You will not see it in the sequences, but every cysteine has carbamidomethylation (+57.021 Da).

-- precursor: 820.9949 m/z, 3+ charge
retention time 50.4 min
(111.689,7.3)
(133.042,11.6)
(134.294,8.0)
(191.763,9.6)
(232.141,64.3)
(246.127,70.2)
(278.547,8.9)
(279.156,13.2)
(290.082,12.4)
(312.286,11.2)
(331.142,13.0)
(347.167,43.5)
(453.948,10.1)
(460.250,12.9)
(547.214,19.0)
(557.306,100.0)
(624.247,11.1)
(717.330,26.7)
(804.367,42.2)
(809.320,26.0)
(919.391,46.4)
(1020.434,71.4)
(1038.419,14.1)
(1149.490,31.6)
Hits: {"CLGSEFDTQNCETDSCPIDGR": "99%"}
Modifications: only the fixed ones | Formula: C96H149N29O41S3 | Intensity explained: 90% | Precursor neutral mass: 2459.963 Da | Order not fixed by the main ion series: C1-G3, S4-E5, F6-D7, T8-Q9, N10-C11, G20-R21
Labelled peaks: {"133.042": "a1", "232.141": "y2", "246.127": "a2", "279.156": "y5^2+", "290.082": "internal-CE", "331.142": "b3", "347.167": "y3", "460.250": "y4", "547.214": "b5", "557.306": "y5", "717.330": "y6", "804.367": "y7", "809.320": "b7", "919.391": "y8", "1020.434": "y9", "1038.419": "b9", "1149.490": "y10"}

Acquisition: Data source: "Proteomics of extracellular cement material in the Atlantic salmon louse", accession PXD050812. The sample derives from Lepeophtheirus salmonis. The peptides result from digestion with trypsin. Fragment spectra were generated by HCD and measured on Orbitrap Eclipse.